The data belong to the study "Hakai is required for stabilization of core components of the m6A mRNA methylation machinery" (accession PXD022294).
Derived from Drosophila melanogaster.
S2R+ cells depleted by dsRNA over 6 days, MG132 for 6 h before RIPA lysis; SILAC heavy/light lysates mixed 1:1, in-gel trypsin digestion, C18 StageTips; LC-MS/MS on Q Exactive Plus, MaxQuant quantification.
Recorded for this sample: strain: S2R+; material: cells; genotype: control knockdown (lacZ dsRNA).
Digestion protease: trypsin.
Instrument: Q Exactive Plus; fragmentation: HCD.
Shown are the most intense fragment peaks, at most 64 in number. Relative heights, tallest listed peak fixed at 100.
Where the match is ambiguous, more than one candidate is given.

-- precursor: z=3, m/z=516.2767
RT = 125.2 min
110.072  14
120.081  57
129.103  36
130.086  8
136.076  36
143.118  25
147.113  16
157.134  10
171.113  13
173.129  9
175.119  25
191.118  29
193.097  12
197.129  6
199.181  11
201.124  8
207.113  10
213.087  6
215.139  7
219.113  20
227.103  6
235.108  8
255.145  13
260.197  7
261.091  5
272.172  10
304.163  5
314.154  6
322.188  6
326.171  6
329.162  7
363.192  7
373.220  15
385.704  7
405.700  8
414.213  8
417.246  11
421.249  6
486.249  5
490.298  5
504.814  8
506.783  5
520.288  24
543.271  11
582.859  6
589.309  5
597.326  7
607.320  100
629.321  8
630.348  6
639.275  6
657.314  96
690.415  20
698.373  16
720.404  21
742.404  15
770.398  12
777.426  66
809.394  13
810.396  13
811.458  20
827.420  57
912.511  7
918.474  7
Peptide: RMPTGNIGISFTPR, 99%
Elemental formula: C67H111N21O19S; Theoretical neutral mass: 1545.8086 Da; Share of listed intensity explained: 63%; Precursor neutral mass: 1545.808 Da
Matched peaks:
imm F 120.081
int(IG-28) 143.118
int(IG) 171.113
int(IS-28) 173.129
y1 175.119
int(IS) 201.124
int(SF-28) 207.113
int(SF) 235.108
y2-17 255.145
y2 272.172
y5^2+ 304.163
b6^2+ 329.162
y3 373.220
b7^2+ 385.704
b8-17^2+ 405.700
b8^2+ 414.213
b4 486.249
y4 520.288
b5 543.271
y5-18 589.309
y5 607.320
b12-18^2+ 629.321
y12^2+ 630.348
b6 657.314
y6 720.404
a7 742.404
b7 770.398
y7 777.426
b8-17 810.396
b8 827.420